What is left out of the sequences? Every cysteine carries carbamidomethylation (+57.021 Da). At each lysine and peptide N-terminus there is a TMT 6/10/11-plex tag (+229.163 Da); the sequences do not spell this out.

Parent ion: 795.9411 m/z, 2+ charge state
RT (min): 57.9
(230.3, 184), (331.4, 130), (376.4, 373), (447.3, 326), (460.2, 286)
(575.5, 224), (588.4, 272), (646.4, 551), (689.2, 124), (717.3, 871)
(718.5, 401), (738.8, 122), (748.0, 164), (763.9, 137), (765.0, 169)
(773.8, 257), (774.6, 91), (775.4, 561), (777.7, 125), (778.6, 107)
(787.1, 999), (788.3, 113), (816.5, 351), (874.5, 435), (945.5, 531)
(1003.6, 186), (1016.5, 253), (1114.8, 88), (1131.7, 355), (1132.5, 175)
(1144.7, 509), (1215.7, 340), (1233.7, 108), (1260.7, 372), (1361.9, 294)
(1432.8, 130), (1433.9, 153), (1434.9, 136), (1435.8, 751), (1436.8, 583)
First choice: TEQEVEAQAK
Est. probability: 0.99
Formula: C62[13C]8H117N15[15N]2O24
Mass error: +0.6 ppm
Bond coverage: 9 of 9
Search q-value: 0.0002
Protein: DNA-directed RNA polymerase I subunit RPA49 (PAPYR_5341, A0ABQ8UHY2)
Species: Paratrimastix pyriformis
Observed mass: 1589.868 Da
Stretches of unproven order: none
Labelled peaks:
(230.3, 184) none, (331.4, 130) b1, (376.4, 373) y1, (447.3, 326) y2, (460.2, 286) b2
(575.5, 224) y3, (588.4, 272) b3, (646.4, 551) y4, (689.2, 124) a4, (717.3, 871) b4
(718.5, 401) none, (738.8, 122) none, (748.0, 164) none, (763.9, 137) none, (765.0, 169) none
(773.8, 257) none, (774.6, 91) none, (775.4, 561) y5, (777.7, 125) none, (778.6, 107) none
(787.1, 999) precursor-H2O++, (788.3, 113) none, (816.5, 351) b5, (874.5, 435) y6, (945.5, 531) b6
(1003.6, 186) y7, (1016.5, 253) b7, (1114.8, 88) none, (1131.7, 355) y8, (1132.5, 175) none
(1144.7, 509) b8, (1215.7, 340) b9, (1233.7, 108) none, (1260.7, 372) y9, (1361.9, 294) none
(1432.8, 130) none, (1433.9, 153) none, (1434.9, 136) none, (1435.8, 751) none, (1436.8, 583) none

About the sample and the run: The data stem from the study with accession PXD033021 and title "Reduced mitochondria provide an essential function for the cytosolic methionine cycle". The sample comes from Paratrimastix pyriformis. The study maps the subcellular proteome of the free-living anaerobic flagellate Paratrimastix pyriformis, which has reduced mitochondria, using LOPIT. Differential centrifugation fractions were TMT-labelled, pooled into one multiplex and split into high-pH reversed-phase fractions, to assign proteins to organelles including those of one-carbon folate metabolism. Sample conditions: material: cells; tmt channels: differential centrifugation subcellular fractions (LOPIT). The proteins were cleaved with trypsin. Spectra were recorded on Orbitrap Fusion using CID fragmentation. Fragment m/z values are accurate only to about 0.5.